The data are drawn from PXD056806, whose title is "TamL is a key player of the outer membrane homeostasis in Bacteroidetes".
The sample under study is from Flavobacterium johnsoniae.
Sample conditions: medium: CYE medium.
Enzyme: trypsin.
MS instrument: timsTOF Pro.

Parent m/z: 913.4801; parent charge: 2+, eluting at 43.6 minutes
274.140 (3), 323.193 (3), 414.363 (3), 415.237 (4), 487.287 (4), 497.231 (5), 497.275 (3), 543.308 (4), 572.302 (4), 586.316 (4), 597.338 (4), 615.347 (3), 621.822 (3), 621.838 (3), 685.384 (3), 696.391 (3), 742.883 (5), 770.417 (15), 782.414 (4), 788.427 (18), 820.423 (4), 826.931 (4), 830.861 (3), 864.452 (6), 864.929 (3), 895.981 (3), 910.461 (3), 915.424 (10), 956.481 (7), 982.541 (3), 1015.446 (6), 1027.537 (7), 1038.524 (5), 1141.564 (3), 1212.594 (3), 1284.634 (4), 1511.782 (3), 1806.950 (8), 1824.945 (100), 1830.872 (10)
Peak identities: 788.43 is y8, 956.48 is y10, 1141.56 is y12, 1212.59 is y13, 820.42 is y18^2, 543.31 is b6, 685.38 is b8, 1038.52 is b12, 770.42 is y8-H2O, 782.41 is b9-NH3, 910.46 is b11-NH3
Peptide candidates: {"VSGVSIAANAGQ(-17.03)PGSASTIR": 0.20, "VSGVSIAAN(-17.03)AGQPGSASTIR": 0.15, "another sequence or form": 0.65}
The site of the modification is ambiguous.